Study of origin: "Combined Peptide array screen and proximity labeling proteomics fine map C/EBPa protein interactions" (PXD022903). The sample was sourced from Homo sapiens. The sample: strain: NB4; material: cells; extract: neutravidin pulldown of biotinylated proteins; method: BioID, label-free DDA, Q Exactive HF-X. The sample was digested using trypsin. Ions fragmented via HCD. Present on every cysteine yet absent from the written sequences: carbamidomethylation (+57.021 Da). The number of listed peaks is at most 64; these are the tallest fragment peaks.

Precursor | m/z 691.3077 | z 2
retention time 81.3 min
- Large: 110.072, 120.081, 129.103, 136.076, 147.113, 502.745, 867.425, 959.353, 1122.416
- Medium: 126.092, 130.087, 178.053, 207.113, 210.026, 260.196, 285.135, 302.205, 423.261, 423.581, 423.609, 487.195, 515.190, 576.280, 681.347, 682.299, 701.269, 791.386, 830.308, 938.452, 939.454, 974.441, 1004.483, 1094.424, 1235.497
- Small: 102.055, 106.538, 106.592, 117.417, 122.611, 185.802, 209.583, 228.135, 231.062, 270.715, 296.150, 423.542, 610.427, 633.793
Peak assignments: [(147.113, "y1+ +K"), (260.196, "y2+ +L"), (423.261, "y3+ +Y"), (681.347, "y5+ +EE"), (867.425, "y6+ +W"), (1004.483, "y7+ +H"), (502.745, "y7++"), (576.280, "y8++ +F"), (633.793, "y9++ +D"), (231.062, "b2+ +DD"), (515.190, "b4+ +FH"), (701.269, "b5+ +W"), (830.308, "b6+ +E"), (959.353, "b7+ +E"), (1122.416, "b8+ +Y"), (1235.497, "b9+ +L"), (129.103, "y1-H2O+"), (130.087, "y1-NH3+"), (487.195, "a4+"), (1094.424, "a8+"), (682.299, "precursor-H2O++"), (285.135, "int FH"), (102.055, "imm E"), (110.072, "imm H"), (120.081, "imm F"), (136.076, "imm Y")]
Potential peptides:
- DDFHWEEYLK	99%
Molecular formula: C65H84N14O20
Precursor error: +1.6 ppm
Cleavages seen: 9 of 9
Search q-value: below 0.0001
From protein: Sex comb on midleg-like protein 2 (SCML2, Q9UQR0)
Precursor neutral mass: 1380.601 Da
Order taken from the database: none